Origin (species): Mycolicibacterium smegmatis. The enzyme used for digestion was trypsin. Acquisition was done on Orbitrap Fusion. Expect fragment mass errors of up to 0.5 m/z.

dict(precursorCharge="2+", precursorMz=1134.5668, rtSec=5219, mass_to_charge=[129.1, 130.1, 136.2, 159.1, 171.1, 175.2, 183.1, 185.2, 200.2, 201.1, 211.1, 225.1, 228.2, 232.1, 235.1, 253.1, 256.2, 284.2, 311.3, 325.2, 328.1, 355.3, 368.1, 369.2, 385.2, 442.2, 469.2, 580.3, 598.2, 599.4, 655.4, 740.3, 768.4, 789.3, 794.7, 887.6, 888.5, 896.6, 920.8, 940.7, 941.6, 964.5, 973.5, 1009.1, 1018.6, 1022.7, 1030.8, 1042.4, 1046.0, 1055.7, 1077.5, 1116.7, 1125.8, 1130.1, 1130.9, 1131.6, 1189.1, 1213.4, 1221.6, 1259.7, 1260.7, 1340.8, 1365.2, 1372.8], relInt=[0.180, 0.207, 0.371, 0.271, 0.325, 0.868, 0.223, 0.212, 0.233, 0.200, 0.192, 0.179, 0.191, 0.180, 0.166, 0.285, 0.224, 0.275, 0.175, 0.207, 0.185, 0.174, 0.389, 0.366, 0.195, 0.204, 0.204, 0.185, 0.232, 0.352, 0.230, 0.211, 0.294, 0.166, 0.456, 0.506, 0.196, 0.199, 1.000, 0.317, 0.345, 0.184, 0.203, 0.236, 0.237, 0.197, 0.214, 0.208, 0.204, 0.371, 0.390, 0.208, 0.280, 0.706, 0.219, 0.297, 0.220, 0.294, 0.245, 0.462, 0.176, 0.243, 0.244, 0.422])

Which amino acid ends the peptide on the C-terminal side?
Arginine (R)

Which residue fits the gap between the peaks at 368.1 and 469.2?
The distance between the peaks is 101.1, which fits the residue mass of threonine (T), 101.0.

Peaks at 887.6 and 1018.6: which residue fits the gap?
That is a gap of 131.0, so it matches methionine (M) (residue mass 131.0).

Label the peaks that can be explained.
{"y1 +R": 175.2, "y7": 887.6, "y8 +M": 1018.6, "y9 +I": 1131.6, "y10 +Q": 1259.7, "y11 +I": 1372.8, "y18++": 1077.5, "b2 +DH": 253.1, "b3 +D": 368.1, "b4 +T": 469.2, "b5 +E": 598.2, "b6 +G": 655.4, "b7 +L": 768.4, "b8 +K": 896.6, "b2-H2O": 235.1, "b5-H2O": 580.3, "a2": 225.1, "prec-H2O++": 1125.8, "W immonium": 159.1, "y7 isotope": 888.5, "y10 isotope": 1260.7}

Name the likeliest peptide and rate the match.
{"DHDTEGLKIQIMPQVWAMR": "almost certain"}

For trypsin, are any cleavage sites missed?
1, namely after K8.

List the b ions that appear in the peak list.
b2, b3, b4, b5, b6, b7 and b8.

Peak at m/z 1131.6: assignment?
At m/z 1131.6: y9, corresponding to the last 9 residues (IMPQVWAMR), charge 1+.